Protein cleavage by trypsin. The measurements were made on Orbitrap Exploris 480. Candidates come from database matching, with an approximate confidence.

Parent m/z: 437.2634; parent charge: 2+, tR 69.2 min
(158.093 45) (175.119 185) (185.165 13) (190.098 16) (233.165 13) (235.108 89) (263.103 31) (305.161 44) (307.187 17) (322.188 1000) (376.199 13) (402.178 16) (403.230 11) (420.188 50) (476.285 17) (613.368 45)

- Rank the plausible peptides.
  IFPIIDR
Certainty: strong

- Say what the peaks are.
  * 175.12 = y1
* 158.09 = y1-NH3
* 613.37 = y5
* 307.19 = y5 2+
* 233.17 = a2
* 403.23 = y3

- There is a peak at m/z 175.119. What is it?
  At m/z 175.119 the ion is y1, which denotes the last residue (R), charge 1+.